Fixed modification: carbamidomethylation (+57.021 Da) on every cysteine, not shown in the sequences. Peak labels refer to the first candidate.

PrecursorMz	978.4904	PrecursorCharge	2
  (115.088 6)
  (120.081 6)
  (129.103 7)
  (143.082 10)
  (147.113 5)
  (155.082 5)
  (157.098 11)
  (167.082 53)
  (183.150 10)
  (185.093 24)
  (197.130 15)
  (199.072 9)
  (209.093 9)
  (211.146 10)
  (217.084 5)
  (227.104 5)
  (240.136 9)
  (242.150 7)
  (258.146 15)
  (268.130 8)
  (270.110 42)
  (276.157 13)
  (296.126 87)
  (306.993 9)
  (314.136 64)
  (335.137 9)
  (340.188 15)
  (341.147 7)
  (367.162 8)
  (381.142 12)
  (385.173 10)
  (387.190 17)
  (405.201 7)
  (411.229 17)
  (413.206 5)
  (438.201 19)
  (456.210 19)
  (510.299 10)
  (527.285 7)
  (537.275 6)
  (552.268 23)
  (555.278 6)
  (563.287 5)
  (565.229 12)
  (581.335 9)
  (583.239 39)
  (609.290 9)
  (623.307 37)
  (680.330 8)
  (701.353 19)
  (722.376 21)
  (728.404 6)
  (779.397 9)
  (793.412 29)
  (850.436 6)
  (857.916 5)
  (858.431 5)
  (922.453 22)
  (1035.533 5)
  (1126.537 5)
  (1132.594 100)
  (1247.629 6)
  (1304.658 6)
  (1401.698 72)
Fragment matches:
- 147.113: y1
- 276.157: y2
- 405.201: y3
- 552.268: y4
- 623.307: y5
- 722.376: y6
- 793.412: y7
- 922.453: y8
- 1035.533: y9
- 1132.594: y10
- 1247.629: y11
- 1401.698: y13
- 701.353: y13(2+)
- 857.916: y16(2+)
- 143.082: b2
- 242.150: b3
- 555.278: b6
- 129.103: y1-H2O
- 258.146: y2-H2O
- 387.190: y3-H2O
- 537.275: b6-H2O
- 115.088: a2
- 527.285: a6
- 155.082: PG internal
- 157.098: PS-CO internal
- 167.082: PS-H2O internal
- 183.150: PL-CO internal
- 185.093: PS internal
- 197.130: VP internal
- 199.072: SE-H2O internal
- 209.093: EP-H2O internal
- 211.146: PL internal
- 217.084: SE internal
- 227.104: EP internal
- 270.110: PGD internal
- 296.126: PSE-H2O internal
- 314.136: PSE internal
- 340.188: PLE internal
- 367.162: PGDP internal
- 411.229: PLEA internal
- 413.206: VPSE internal
- 581.335: PLEAVA internal
- 583.239: PSEPGD internal
- 609.290: PGDPLE internal
- 120.081: imm F
Sequence: AAVPSEPGDPLEAVAFEEK
Posterior probability: 0.99
Next best: nothing close
Modified residues: none; Formula: C87H134N20O31; Monoisotopic mass: 1954.9524 Da; Error: +7.1 ppm; Backbone bonds with an ion: 14 of 18

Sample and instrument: This sample is of Homo sapiens origin. Dissociation method: HCD.